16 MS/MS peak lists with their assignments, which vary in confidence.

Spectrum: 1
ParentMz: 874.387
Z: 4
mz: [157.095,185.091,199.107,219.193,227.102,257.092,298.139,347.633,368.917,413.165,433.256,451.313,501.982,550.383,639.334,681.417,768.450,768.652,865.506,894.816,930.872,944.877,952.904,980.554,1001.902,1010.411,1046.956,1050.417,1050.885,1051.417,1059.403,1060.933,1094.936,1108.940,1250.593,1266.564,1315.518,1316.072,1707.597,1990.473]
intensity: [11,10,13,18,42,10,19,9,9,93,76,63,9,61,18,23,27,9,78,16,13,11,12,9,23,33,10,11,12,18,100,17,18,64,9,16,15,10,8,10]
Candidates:
#1 (+304.21)-IQEY(+79.97)DDEDGHSDVDDVPEADPSMVK(+304.21) as its M+1 isotope	favoured, 75%
#2 (+304.21)-IQEYDDEDGHS(+79.97)DVDDVPEADPSMVK(+304.21) as its M+1 isotope	outside chance, 15%
The peaks do not settle the modification site.
Marked peaks for the leading candidate:
* 451.313 = y1
* 550.383 = y2
* 681.417 = y3
* 768.450 = y4
* 865.506 = y5
* 433.256 = y5++
* 639.334 = y9++
* 1001.902 = b14++
* 1059.403 = b15++
* 1108.940 = b16++
* 1050.417 = b15-H2O++
* 1050.885 = b15-NH3++
* 157.095 = PS-CO internal
* 185.091 = PS internal
* 199.107 = PE-CO internal
* 227.102 = PE internal
* 298.139 = PEA internal
* 413.165 = PEAD internal

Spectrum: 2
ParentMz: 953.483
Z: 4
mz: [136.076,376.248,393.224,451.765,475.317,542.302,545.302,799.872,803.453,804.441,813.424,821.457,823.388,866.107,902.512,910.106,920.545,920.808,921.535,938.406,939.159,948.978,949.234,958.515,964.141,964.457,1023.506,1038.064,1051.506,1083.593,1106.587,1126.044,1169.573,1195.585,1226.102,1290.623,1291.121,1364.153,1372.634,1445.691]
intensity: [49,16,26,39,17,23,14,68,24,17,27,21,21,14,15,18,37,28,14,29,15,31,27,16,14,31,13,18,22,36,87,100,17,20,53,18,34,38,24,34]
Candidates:
#1 (+304.21)-AVSATSVYFESLPYRVHPETGYIDYDQLER as its M+1 isotope	secure, 99%
Marked peaks:
* 545.302 = y4
* 823.388 = y6
* 938.406 = y7
* 1051.506 = y8
* 1372.634 = y11
* 799.872 = y13++
* 1126.044 = y18++
* 1226.102 = y20++
* 1290.623 = y21++
* 1364.153 = y22++
* 1445.691 = y23++
* 964.141 = y23+++
* 376.248 = b1
* 475.317 = b2
* 821.457 = b6
* 920.545 = b7
* 1083.593 = b8
* 1038.064 = b16++
* 1106.587 = b17++
* 813.424 = b19+++
* 866.107 = b21+++
* 1169.573 = b28+++
* 803.453 = b6-H2O
* 902.512 = b7-H2O
* 948.978 = precursor-NH3++++
* 136.076 = imm. Y
* 949.234 = precursor-NH3++++ M+1
* 1291.121 = y21++ M+1

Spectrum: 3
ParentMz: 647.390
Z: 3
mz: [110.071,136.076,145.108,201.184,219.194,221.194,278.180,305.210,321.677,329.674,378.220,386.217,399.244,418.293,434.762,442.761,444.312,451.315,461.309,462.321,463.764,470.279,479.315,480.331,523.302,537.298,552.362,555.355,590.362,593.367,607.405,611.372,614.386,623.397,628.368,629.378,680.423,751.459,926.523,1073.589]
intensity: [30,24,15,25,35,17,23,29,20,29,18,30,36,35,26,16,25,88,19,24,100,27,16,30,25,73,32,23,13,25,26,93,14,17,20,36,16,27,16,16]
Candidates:
#1 (+304.21)-LHLEEFLAQTK(+304.21) as its M+3 isotope	secure, 99%
Marked peaks:
* 451.315 = y1
* 552.362 = y2
* 680.423 = y3
* 751.459 = y4
* 418.293 = b1
* 555.355 = b2
* 278.180 = b2++
* 399.244 = b4++
* 926.523 = b5
* 463.764 = b5++
* 1073.589 = b6
* 537.298 = b6++
* 110.071 = imm. H
* 305.210 = cleaved tag

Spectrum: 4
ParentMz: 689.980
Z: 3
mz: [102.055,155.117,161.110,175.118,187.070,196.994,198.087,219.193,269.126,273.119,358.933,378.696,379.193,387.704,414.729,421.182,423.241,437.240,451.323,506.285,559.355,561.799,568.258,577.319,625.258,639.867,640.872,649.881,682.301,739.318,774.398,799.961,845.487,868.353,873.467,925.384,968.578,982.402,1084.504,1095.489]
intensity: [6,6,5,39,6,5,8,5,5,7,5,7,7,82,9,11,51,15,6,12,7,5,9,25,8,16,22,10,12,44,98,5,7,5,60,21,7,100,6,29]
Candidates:
#1 (+304.21)-SNANT(+79.97)VIGGEGGGFMDR as its M+2 isotope	secure, 99%
Marked peaks:
* 175.118 = y1
* 421.182 = y3
* 568.258 = y4
* 682.301 = y6
* 739.318 = y7
* 868.353 = y8
* 925.384 = y9
* 982.402 = y10
* 1095.489 = y11
* 506.285 = b2
* 577.319 = b3
* 273.119 = y2-NH3
* 774.398 = b5-H3PO4
* 873.467 = b6-H3PO4
* 187.070 = GE internal
* 102.055 = imm. E

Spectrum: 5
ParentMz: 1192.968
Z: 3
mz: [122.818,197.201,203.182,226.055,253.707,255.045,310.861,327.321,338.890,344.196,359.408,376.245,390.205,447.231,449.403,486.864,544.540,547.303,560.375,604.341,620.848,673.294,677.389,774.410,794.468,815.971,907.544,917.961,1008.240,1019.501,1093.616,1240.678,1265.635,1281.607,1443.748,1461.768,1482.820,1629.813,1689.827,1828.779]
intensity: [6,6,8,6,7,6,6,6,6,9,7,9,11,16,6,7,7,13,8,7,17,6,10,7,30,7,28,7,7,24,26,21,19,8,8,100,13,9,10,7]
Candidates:
#1 (+304.21)-AALYAIGEFLEFSGLDIPVFVSGTLVDQSGR as its M+1 isotope	probable, 90%
Marked peaks:
* 447.231 = y4
* 774.410 = y7
* 1019.501 = y10
* 1265.635 = y12
* 1461.768 = y14
* 376.245 = b1
* 560.375 = b3
* 794.468 = b5
* 907.544 = b6
* 1093.616 = b8
* 1240.678 = b9
* 1482.820 = b11
* 1443.748 = y14-H2O
* 344.196 = PVF internal

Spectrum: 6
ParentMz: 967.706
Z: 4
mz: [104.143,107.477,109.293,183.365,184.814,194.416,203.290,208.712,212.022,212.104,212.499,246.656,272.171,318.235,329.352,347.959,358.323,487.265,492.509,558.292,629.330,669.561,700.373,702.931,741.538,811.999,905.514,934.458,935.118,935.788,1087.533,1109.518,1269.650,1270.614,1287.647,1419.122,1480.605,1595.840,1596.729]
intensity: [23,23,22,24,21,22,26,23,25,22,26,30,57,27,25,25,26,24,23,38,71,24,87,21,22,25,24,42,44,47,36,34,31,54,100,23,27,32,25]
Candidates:
#1 (+304.21)-VYGMSGTSSLPQT(+79.97)PQSTPAIDGGNDSSFAAASQPR as its M+1 isotope	outside chance, 15%
#2 (+304.21)-VYGMSGTSSLPQTPQSTPAIDGGNDS(+79.97)SFAAASQPR as its M+1 isotope	outside chance, 15%
#3 (+304.21)-VYGMSGTSSLPQTPQST(+79.97)PAIDGGNDSSFAAASQPR as its M+1 isotope	outside chance, 15%
#4 (+304.21)-VYGMSGTSSLPQTPQS(+79.97)TPAIDGGNDSSFAAASQPR as its M+1 isotope	outside chance, 5%
The peaks do not settle the modification site.
Marked peaks for the leading candidate:
* 272.171 = y2
* 487.265 = y4
* 558.292 = y5
* 629.330 = y6
* 700.373 = y7
* 934.458 = y9
* 1087.533 = b8
* 1287.647 = b10
* 1269.650 = b10-H2O

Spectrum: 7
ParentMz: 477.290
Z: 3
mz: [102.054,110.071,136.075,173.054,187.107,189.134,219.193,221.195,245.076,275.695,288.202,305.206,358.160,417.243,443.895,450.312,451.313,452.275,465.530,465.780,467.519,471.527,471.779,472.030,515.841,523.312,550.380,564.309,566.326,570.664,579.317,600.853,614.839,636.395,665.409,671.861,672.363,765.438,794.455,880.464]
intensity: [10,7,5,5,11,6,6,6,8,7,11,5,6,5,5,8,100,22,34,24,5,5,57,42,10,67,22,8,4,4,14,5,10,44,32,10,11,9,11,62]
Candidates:
#1 (+304.21)-FALQ(+0.98)DVK(+304.21)	secure, 98%
Marked peaks:
* 451.313 = y1
* 550.380 = y2
* 275.695 = y2++
* 665.409 = y3
* 794.455 = y4
* 452.275 = b1
* 523.312 = b2
* 636.395 = b3
* 765.438 = b4
* 880.464 = b5
* 245.076 = Q(+0.98)D internal
* 358.160 = LQ(+0.98)D internal

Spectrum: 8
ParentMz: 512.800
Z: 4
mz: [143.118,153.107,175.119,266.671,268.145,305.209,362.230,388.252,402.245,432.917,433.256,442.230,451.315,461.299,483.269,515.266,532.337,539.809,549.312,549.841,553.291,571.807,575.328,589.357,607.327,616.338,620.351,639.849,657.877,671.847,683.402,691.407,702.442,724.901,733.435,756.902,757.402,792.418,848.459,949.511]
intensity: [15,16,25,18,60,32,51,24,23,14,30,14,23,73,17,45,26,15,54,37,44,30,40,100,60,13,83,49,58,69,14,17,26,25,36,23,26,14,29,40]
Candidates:
#1 (+304.21)-TM(+15.99)LK(+304.21)TDIAFLNR as its M+1 isotope	secure, 99%
Marked peaks:
* 175.119 = y1
* 402.245 = y3
* 549.312 = y4
* 620.351 = y5
* 733.435 = y6
* 848.459 = y7
* 949.511 = y8
* 691.407 = y9++
* 553.291 = b2
* 549.841 = b4++
* 657.877 = b6++
* 305.209 = cleaved tag

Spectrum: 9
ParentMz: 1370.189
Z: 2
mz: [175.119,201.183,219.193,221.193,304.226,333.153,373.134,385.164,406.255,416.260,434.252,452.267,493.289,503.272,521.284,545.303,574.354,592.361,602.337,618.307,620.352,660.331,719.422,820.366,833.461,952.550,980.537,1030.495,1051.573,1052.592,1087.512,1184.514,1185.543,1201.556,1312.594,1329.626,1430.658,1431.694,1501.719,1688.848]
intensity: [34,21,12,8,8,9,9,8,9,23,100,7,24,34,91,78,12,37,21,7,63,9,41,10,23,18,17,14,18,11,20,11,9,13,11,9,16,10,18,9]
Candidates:
#1 (+304.21)-ESVVGGFAWATQNGPLC(+57.02)DEQLR as its M+1 isotope	secure, 99%
Marked peaks:
* 175.119 = y1
* 416.260 = y3
* 545.303 = y4
* 660.331 = y5
* 820.366 = y6
* 1030.495 = y8
* 1087.512 = y9
* 1201.556 = y10
* 1329.626 = y11
* 1430.658 = y12
* 1501.719 = y13
* 434.252 = b1
* 521.284 = b2
* 620.352 = b3
* 719.422 = b4
* 833.461 = b6
* 980.537 = b7
* 1051.573 = b8
* 1184.514 = y10-NH3
* 1312.594 = y11-NH3
* 503.272 = b2-H2O
* 602.337 = b3-H2O
* 406.255 = a1
* 493.289 = a2
* 592.361 = a3
* 333.153 = GGFA internal
* 373.134 = DEQ internal

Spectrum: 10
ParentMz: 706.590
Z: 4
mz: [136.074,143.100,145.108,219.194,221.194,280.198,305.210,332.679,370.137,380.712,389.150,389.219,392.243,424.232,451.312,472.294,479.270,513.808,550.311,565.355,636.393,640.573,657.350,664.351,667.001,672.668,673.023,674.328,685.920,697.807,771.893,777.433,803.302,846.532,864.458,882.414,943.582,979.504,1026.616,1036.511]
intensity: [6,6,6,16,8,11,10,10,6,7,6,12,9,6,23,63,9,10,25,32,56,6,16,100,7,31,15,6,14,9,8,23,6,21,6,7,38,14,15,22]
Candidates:
#1 (+304.21)-SSANLSDGFNDGDNT(+79.97)PPIANK(+304.21) as its M+1 isotope	favoured, 75%
#2 (+304.21)-SSANLSDGFN(+0.98)DGDNT(+79.97)PPIANK(+304.21)	outside chance, 15%
#3 (+304.21)-SSANLSDGFNDGDN(+0.98)T(+79.97)PPIANK(+304.21)	outside chance, 10%
A deamidated peptide is hard to tell from a heavier isotope of the unmodified one.
Marked peaks for the leading candidate:
* 451.312 = y1
* 565.355 = y2
* 636.393 = y3
* 846.532 = y5
* 943.582 = y6
* 472.294 = y6++
* 392.243 = b1
* 479.270 = b2
* 550.311 = b3
* 664.351 = b4
* 777.433 = b5
* 864.458 = b6
* 979.504 = b7
* 1036.511 = b8
* 1026.616 = y7-H3PO4
* 513.808 = y7-H3PO4++
* 305.210 = cleaved tag

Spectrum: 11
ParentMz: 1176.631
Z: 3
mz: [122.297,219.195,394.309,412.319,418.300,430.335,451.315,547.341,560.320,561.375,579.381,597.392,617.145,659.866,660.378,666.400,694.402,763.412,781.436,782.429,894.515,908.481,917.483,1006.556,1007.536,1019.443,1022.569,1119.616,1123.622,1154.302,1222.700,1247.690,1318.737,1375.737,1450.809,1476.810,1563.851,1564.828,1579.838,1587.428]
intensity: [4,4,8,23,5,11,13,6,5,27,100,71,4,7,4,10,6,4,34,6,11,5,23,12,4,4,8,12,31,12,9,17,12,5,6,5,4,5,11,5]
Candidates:
#1 (+304.21)-LEFSPQLQAGTSAQAIEDLVTQLDSQK(+304.21) as its M+2 isotope	secure, 98%
Marked peaks:
* 451.315 = y1
* 579.381 = y2
* 666.400 = y3
* 894.515 = y5
* 1022.569 = y6
* 1123.622 = y7
* 1222.700 = y8
* 1450.809 = y10
* 1579.838 = y11
* 418.300 = b1
* 547.341 = b2
* 694.402 = b3
* 781.436 = b4
* 1006.556 = b6
* 1119.616 = b7
* 1247.690 = b8
* 1318.737 = b9
* 1375.737 = b10
* 1476.810 = b11
* 1563.851 = b12
* 763.412 = y4-H2O

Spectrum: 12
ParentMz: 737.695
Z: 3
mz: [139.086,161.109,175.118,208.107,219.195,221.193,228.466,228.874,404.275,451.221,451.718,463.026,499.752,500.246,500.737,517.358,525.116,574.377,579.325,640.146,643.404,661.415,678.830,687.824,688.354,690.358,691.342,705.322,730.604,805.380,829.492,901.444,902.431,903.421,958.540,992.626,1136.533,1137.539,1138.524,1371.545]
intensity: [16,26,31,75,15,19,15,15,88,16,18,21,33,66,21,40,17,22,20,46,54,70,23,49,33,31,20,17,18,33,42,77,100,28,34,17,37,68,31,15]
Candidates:
#1 (+304.21)-VIGSPAQS(+79.97)SPPN(+0.98)GSSGVQR as its M+1 isotope	favoured, 70%
#2 (+304.21)-VIGSPAQS(+79.97)SPPNGSSGVQ(+0.98)R as its M+1 isotope	outside chance, 10%
Marked peaks for the leading candidate:
* 175.118 = y1
* 690.358 = y7
* 805.380 = y8
* 902.431 = y9
* 451.718 = y9++
* 500.246 = y10++
* 404.275 = b1
* 517.358 = b2
* 574.377 = b3
* 661.415 = b4
* 829.492 = b6
* 643.404 = b4-H2O

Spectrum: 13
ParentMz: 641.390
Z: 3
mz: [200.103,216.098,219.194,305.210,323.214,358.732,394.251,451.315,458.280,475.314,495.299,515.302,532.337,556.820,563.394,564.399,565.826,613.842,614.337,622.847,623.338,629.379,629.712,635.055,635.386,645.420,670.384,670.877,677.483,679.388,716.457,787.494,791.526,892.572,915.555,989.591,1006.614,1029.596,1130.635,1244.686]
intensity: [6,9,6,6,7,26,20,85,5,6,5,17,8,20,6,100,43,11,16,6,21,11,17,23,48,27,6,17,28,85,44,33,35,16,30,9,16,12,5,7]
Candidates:
#1 (+304.21)-GLGLAAQNTNLLK(+304.21) as its M+1 isotope	secure, 99%
Marked peaks:
* 451.315 = y1
* 564.399 = y2
* 677.483 = y3
* 791.526 = y4
* 892.572 = y5
* 1006.614 = y6
* 475.314 = b2
* 532.337 = b3
* 645.420 = b4
* 716.457 = b5
* 787.494 = b6
* 915.555 = b7
* 1029.596 = b8
* 1130.635 = b9
* 1244.686 = b10
* 989.591 = y6-NH3
* 495.299 = y6-NH3++
* 635.055 = precursor-H2O+++
* 635.386 = precursor-NH3+++
* 200.103 = AQ internal
* 216.098 = NT internal
* 305.210 = cleaved tag

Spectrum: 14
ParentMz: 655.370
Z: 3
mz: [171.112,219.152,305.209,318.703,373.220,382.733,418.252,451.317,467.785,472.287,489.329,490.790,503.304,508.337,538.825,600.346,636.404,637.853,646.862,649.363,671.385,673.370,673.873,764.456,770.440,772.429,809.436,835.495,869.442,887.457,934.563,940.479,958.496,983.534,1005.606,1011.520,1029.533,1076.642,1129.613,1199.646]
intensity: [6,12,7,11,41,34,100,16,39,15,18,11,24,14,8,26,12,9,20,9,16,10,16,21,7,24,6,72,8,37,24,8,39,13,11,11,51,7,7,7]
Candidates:
#1 (+304.21)-LAFQAVAADTAQVPTR as its M+1 isotope	secure, 99%
Marked peaks:
* 373.220 = y3
* 472.287 = y4
* 600.346 = y5
* 671.385 = y6
* 772.429 = y7
* 887.457 = y8
* 958.496 = y9
* 1029.533 = y10
* 1199.646 = y12
* 489.329 = b2
* 636.404 = b3
* 764.456 = b4
* 835.495 = b5
* 934.563 = b6
* 1005.606 = b7
* 1076.642 = b8
* 869.442 = y8-H2O
* 940.479 = y9-H2O
* 1011.520 = y10-H2O
* 649.363 = precursor-NH3+++
* 171.112 = AV internal

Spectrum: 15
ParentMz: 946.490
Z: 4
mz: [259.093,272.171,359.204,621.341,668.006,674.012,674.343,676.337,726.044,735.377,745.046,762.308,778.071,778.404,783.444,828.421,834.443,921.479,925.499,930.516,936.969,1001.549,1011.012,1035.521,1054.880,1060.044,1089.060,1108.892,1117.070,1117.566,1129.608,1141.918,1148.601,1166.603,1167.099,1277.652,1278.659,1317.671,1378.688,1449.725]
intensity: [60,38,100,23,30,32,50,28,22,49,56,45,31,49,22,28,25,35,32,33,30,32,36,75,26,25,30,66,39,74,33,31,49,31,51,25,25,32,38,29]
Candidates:
#1 (+304.21)-RAAEYM(+15.99)THAPLGSLN(+0.98)SVGGVATEINSVNYVSPR as its M+1 isotope	uncertain, 50%
#2 (+304.21)-RAAEYM(+15.99)THAPLGSLNSVGGVATEINSVNYVSPR as its M+2 isotope	uncertain, 40%
A deamidated peptide is hard to tell from a heavier isotope of the unmodified one.
Marked peaks for the leading candidate:
* 272.171 = y2
* 359.204 = y3
* 621.341 = y5
* 735.377 = y6
* 834.443 = y7
* 921.479 = y8
* 1035.521 = y9
* 1148.601 = y10
* 1277.652 = y11
* 1378.688 = y12
* 1449.725 = y13
* 676.337 = b9++
* 1011.012 = b16++
* 674.343 = b16+++
* 1089.060 = b18++
* 1117.566 = b19++
* 1167.099 = b20++
* 778.404 = b20+++
* 1317.671 = b23++
* 1108.892 = b29+++
* 1141.918 = b30+++
* 1278.659 = y11 M+1

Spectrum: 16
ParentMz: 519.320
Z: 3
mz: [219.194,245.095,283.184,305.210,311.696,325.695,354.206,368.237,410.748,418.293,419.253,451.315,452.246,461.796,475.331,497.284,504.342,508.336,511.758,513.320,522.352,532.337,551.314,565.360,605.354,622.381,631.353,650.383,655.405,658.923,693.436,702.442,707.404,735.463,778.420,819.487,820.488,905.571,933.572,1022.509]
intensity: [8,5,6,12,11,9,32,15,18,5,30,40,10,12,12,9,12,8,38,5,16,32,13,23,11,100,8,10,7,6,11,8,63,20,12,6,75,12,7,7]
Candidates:
#1 (+304.21)-M(+15.99)VVGLLGNK(+304.21) as its M+1 isotope	secure, 99%
Marked peaks:
* 451.315 = y1
* 565.360 = y2
* 283.184 = y2++
* 622.381 = y3
* 311.696 = y3++
* 735.463 = y4
* 368.237 = y4++
* 905.571 = y6
* 452.246 = b1
* 551.314 = b2
* 650.383 = b3
* 707.404 = b4
* 820.488 = b5
* 933.572 = b6
* 605.354 = y3-NH3
* 305.210 = cleaved tag

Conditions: The biological material was derived from Phaeodactylum tricornutum. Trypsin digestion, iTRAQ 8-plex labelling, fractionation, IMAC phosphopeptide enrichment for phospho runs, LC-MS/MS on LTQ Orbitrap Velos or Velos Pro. For digestion, trypsin was used. The instrument used was LTQ Orbitrap Velos.